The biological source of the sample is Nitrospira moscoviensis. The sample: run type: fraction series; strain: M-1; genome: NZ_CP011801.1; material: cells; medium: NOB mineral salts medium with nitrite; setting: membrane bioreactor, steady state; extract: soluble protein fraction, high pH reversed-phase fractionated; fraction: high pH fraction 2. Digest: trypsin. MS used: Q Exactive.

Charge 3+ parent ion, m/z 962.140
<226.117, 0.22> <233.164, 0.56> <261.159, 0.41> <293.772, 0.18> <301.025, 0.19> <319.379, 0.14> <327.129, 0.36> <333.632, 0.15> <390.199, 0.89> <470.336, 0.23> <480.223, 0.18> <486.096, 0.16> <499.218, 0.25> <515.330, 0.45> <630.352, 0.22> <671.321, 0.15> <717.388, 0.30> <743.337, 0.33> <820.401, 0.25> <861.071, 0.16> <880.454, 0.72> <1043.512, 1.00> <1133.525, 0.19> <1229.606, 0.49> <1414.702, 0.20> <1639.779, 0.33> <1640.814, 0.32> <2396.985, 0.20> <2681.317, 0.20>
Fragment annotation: [(515.330, "y(5)"), (630.352, "y(6) +D"), (717.388, "y(7) +S"), (880.454, "y(8) +Y"), (1043.512, "y(9) +Y"), (1229.606, "y(11) +SV"), (1414.702, "y(14) +GGA"), (1639.779, "y(17) +PAG"), (820.401, "y(17)++"), (261.159, "b(2) +FI"), (390.199, "b(3) +E"), (233.164, "a(2)"), (226.117, "internal PAG"), (327.129, "internal PGGD")]
Ranked matches:
  FIEIPGGDTAMLPAGGGASVYYSDAVVAR: probable, 90%
Modified residues: none
Monoisotopic mass: 2883.4113 Da
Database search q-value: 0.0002
Species: Nitrospira moscoviensis
Observed mass: 2883.398 Da
Residues the ladder does not order: F1-I2, I4-L12, P13-G15, G16-A18, S19-V20, A25-R29